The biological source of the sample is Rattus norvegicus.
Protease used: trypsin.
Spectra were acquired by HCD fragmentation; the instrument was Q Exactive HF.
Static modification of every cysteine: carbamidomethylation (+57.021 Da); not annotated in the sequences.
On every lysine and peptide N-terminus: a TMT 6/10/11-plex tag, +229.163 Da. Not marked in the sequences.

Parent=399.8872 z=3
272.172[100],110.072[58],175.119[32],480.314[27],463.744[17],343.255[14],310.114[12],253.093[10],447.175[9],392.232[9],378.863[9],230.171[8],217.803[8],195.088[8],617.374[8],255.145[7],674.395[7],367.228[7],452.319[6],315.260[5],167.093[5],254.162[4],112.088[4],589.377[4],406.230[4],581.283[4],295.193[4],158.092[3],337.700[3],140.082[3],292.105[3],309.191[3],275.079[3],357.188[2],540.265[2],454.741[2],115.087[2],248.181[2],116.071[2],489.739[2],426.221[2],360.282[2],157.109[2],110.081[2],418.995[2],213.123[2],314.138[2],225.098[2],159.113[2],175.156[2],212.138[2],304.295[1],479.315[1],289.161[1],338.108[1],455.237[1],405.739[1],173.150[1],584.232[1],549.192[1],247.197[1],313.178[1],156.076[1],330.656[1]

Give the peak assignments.
175.12 → y1 +R
272.17 → y2 +P
581.28 → y5 +GHD
343.26 → b1 +L
480.31 → b2 +H
617.37 → b3 +H
309.19 → b3++
674.40 → b4 +G
337.70 → b4++
406.23 → b5++ +H
463.74 → b6++ +D
157.11 → y1-H2O
158.09 → y1-NH3
254.16 → y2-H2O
255.15 → y2-NH3
454.74 → b6-H2O++
315.26 → a1
452.32 → a2
589.38 → a3
167.09 → internal HG-CO
195.09 → internal HG
225.10 → internal HD-CO
253.09 → internal HD
310.11 → internal GHD
447.18 → internal HGHD
110.07 → immonium H
112.09 → immonium R-NH3
230.17 → tag ion

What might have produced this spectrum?
1. LHHGHDPR (0.99)